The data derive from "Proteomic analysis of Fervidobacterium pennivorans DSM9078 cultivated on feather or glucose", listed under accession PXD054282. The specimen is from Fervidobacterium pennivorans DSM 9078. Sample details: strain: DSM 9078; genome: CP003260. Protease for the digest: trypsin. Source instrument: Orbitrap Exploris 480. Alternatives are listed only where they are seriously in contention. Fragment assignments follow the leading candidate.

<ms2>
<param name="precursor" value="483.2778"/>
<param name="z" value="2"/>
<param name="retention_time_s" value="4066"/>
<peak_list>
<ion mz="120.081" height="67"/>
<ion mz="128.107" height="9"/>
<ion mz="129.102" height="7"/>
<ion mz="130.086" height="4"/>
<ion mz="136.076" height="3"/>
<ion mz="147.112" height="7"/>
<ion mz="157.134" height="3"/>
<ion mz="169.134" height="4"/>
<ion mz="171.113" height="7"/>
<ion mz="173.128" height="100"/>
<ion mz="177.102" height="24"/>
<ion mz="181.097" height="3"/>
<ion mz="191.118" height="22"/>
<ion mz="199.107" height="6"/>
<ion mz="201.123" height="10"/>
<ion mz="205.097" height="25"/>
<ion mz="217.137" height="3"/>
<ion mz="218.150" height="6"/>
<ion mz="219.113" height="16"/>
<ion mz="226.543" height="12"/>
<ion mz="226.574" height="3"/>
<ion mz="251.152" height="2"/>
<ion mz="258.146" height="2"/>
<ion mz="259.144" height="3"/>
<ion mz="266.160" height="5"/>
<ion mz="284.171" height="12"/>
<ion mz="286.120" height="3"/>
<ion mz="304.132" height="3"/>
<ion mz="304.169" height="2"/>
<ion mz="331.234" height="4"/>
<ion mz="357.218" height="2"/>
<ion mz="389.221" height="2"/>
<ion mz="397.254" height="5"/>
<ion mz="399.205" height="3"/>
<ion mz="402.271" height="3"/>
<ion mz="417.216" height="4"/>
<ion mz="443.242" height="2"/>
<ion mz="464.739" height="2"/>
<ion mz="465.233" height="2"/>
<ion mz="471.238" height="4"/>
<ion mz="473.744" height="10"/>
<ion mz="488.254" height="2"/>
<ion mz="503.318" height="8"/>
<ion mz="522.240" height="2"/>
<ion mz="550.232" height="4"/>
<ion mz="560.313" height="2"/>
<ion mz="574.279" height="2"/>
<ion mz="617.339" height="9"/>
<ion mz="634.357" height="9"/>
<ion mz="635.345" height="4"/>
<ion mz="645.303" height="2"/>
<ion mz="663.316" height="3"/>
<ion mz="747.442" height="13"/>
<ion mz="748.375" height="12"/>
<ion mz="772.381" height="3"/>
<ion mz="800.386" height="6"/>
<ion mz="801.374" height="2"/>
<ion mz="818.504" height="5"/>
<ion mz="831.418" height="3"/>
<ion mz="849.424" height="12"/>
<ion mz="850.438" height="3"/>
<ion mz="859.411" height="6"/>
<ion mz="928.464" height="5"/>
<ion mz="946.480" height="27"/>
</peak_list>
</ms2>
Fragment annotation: 147.112 (y1 +K) | 218.150 (y2 +A) | 331.234 (y3 +I) | 402.271 (y4 +A) | 503.318 (y5 +T) | 634.357 (y6 +M) | 747.442 (y7 +L) | 219.113 (b2 +FA) | 129.102 (y1-18) | 130.086 (y1-17) | 201.123 (y2-17) | 191.118 (a2) | 286.120 (MTA-18 internal) | 304.132 (MTA internal) | 417.216 (ALMT internal) | 120.081 (imm(F))
Proposed peptides:
1. FALMTAIAK | 99%
PTMs: none
Elemental formula: C45H76N10O11S
Theoretical neutral mass: 964.5416 Da
Precursor mass error: -0.5 ppm
Intensity explained: 33%
Bond coverage: 7 of 8
Protein: 2-oxoacid:ferredoxin oxidoreductase, beta subunit (Ferpe_1200, H9UCP5)
Species: Fervidobacterium pennivorans
Further peaks fit a co-eluting peptide: SIGFVPTMGYLHK/3 at m/z 483.92, with 258.146 (b3) | 284.171 (y2) | 397.254 (y3) | 617.339 (y5) | 748.375 (y6) | 849.424 (y7) | 946.480 (y8)